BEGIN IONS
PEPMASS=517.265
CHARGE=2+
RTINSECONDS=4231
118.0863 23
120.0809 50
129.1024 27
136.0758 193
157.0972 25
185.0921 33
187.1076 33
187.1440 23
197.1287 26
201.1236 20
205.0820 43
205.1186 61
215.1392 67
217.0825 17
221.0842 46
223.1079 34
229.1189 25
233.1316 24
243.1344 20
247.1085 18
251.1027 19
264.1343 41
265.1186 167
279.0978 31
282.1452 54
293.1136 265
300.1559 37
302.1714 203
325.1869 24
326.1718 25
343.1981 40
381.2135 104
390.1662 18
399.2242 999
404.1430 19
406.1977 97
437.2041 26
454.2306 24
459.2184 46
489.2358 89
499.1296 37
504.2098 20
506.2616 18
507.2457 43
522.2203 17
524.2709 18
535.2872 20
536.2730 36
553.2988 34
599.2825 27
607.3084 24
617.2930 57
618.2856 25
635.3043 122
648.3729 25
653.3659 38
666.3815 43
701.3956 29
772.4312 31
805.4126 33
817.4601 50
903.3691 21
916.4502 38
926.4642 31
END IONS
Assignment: YELTQPPSV [99%]
Modified residues: none
Matched intensity: 72%
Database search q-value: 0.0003
Order not shown by the fragments: Y1-E2
Assignments: {"118.0863": "y1", "205.1186": "y2", "302.1714": "y3", "399.2242": "y4", "293.1136": "b2", "406.1977": "b3", "507.2457": "b4", "635.3043": "b5", "916.4502": "b8", "187.1076": "y2-H2O", "381.2135": "y4-H2O", "489.2358": "b4-H2O", "617.2930": "b5-H2O", "265.1186": "a2", "607.3084": "a5", "157.0972": "PS-CO internal", "185.0921": "PS internal", "187.1440": "LT-CO internal", "197.1287": "LT-H2O internal", "215.1392": "LT internal", "243.1344": "EL internal", "264.1343": "PPS-H2O internal", "282.1452": "PPS internal", "325.1869": "LTQ-H2O internal", "343.1981": "LTQ internal", "136.0758": "imm. Y"}

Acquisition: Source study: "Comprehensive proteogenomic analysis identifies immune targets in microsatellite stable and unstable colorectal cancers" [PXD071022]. The origin of the sample is Homo sapiens. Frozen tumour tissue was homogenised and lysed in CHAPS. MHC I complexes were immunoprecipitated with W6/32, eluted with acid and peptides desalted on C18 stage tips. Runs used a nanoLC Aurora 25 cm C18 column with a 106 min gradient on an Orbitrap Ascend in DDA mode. Sample conditions: material: primary tumor tissue (large intestine); clinical group: mucinous adenocarcinoma; extract: HLA class I peptides (W6/32 immunoprecipitation). The peptides under study were measured in the absence of a protease digestion step. Acquisition was done on Orbitrap Ascend.